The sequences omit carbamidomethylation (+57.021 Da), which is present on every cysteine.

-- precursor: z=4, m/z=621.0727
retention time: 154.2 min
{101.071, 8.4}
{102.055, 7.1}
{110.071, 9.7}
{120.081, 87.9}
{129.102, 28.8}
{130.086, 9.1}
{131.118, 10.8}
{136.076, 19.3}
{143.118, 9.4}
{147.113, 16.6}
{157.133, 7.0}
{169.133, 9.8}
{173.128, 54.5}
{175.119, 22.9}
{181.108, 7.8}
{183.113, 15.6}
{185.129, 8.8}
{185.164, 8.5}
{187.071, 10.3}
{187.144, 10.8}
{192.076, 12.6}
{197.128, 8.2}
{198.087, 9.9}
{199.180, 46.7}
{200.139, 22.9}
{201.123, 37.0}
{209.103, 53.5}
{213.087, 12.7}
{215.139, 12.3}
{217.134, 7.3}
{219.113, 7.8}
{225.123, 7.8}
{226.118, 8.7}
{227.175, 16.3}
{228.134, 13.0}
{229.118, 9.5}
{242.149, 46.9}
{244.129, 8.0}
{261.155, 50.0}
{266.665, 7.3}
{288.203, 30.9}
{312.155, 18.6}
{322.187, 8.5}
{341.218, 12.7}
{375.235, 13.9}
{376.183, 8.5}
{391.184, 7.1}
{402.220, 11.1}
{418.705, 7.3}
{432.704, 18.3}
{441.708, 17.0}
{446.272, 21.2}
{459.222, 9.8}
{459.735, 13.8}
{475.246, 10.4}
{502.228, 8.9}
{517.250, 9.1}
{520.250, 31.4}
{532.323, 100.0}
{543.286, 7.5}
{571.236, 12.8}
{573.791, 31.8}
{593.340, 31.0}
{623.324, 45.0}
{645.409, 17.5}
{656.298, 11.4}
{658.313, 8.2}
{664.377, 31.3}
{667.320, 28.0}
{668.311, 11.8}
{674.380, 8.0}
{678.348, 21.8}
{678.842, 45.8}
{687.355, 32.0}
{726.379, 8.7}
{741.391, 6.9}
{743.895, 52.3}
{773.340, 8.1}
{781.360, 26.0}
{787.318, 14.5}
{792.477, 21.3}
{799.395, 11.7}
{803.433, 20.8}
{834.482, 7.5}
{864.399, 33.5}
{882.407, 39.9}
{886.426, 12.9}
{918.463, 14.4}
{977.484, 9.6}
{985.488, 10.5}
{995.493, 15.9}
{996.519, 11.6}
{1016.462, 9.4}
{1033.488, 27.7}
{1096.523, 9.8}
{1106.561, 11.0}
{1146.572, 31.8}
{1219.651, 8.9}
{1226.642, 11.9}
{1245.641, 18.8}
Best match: AHPDVFNTLLQVLDDGRLTDNK (0.99)
Mods: none
Elemental formula: C108H173N31O36
Precursor mass error: -1.7 ppm
Intensity explained: 61%
Cleavages seen: 15 of 21
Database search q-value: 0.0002
Matched peaks:
y1+: 147.11
y2+: 261.16
y3+: 376.18
y7+: 803.43
y7++: 402.22
y8+: 918.46
y8++: 459.74
y9+: 1033.49
y9++: 517.25
y10+: 1146.57
y10++: 573.79
y11+: 1245.64
y11++: 623.32
y12++: 687.36
y13++: 743.90
b2+: 209.10
b5+: 520.25
b6+: 667.32
b7+: 781.36
b7++: 391.18
b8+: 882.41
b8++: 441.71
b9+: 995.49
y1-H2O+: 129.10
y1-NH3+: 130.09
y2-NH3+: 244.13
y4-H2O+: 459.22
y9-NH3+: 1016.46
y12-H2O++: 678.35
y12-NH3++: 678.84
b8-H2O+: 864.40
b8-H2O++: 432.70
b9-H2O+: 977.48
a2+: 181.11
int. TL-CO: 187.14
int. TL-H2O: 197.13
int. LL-CO: 199.18
int. QV-CO: 200.14
int. LD-CO: 201.12
int. PD: 213.09
int. TL: 215.14
int. LL: 227.18
int. QV: 228.13
int. LD: 229.12
int. LQ: 242.15
int. PDV: 312.16
int. LQV: 341.22
Q immonium: 101.07
H immonium: 110.07
F immonium: 120.08

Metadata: Metaproteogenomic study of filamentous chemosynthetic microbial biofilms at a shallow-water CO2/H2S gas vent, comparing a young biofilm (grown 4 days on glass slides) with an established filament community on rocks. One sample of each stage was analysed by label-free metaproteomics, with metagenomes used for protein identification. Sample conditions: organism: microbial mat metagenome (Epsilon- and Gammaproteobacteria); material: filamentous microbial biofilm; setting: shallow-water marine gas vent, about 3 m depth; extract: total protein, Laemmli buffer and urea, in-gel trypsin digest; method: label-free nanoLC-MS/MS, C18, Q Exactive HF, data-dependent acquisition. Peptides were generated by digestion with trypsin.